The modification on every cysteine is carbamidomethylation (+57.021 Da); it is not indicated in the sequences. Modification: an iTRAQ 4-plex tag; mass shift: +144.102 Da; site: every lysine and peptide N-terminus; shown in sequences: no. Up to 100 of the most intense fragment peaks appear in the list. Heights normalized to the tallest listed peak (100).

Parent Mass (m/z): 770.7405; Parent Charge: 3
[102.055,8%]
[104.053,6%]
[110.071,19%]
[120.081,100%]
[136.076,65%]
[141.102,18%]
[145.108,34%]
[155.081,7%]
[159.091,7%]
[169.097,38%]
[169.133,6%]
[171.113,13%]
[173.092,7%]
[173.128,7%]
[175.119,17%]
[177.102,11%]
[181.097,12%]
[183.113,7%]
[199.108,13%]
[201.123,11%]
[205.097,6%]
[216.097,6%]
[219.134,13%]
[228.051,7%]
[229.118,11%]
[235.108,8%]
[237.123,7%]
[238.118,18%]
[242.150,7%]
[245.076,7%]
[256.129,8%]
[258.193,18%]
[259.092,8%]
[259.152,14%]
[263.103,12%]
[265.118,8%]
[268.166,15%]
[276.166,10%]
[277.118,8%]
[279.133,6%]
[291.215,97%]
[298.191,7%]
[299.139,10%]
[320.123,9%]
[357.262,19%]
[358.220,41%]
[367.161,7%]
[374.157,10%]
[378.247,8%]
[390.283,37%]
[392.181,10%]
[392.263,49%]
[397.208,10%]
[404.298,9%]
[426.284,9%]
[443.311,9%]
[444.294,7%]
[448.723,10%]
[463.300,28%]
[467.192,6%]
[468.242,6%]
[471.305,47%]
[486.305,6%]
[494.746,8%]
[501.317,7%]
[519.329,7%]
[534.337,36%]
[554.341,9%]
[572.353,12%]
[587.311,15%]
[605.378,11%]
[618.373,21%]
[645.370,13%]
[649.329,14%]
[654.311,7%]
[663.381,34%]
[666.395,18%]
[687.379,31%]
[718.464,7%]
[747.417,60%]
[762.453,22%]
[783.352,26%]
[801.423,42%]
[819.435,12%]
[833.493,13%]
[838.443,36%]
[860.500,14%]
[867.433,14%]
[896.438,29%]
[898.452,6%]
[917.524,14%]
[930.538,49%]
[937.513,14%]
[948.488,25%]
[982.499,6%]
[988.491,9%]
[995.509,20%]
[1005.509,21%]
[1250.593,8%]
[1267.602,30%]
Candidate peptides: {"LVSQDNFGFDLPAVEAATK": 0.90}
Mods: only the fixed ones | Chemical formula: C99[13C]6H164N24[15N]2O32 | Error: -6.5 ppm | Share of listed intensity explained: 43% | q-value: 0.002 | Protein: Spectrin beta chain, non-erythrocytic 1 (Sptbn1, Q62261) | Organism: Mus musculus
Fragment assignments: 291.215 = y1 +K; 392.263 = y2 +T; 463.300 = y3 +A; 534.337 = y4 +A; 663.381 = y5 +E; 762.453 = y6 +V; 833.493 = y7 +A; 930.538 = y8 +P; 258.193 = b1 +L; 357.262 = b2 +V; 444.294 = b3 +S; 572.353 = b4 +Q; 687.379 = b5 +D; 801.423 = b6 +N; 948.488 = b7 +F; 1005.509 = b8 +G; 1267.602 = b10 +FD; 645.370 = y5-18; 426.284 = b3-18; 554.341 = b4-18; 988.491 = b8-17; 1250.593 = b10-17; 268.166 = internal PAV; 320.123 = internal GFD; 397.208 = internal DLPA; 467.192 = internal FGFD; 468.242 = internal PAVEA; 102.055 = immonium E; 120.081 = immonium F; 145.108 = tag ion

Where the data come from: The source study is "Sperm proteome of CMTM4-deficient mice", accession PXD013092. Organism(s): Mus musculus. Sample details: material: sperm; itraq mix: Cmtm4 knockout and wild type. Digestion enzyme: trypsin. Instrument of acquisition: Q Exactive.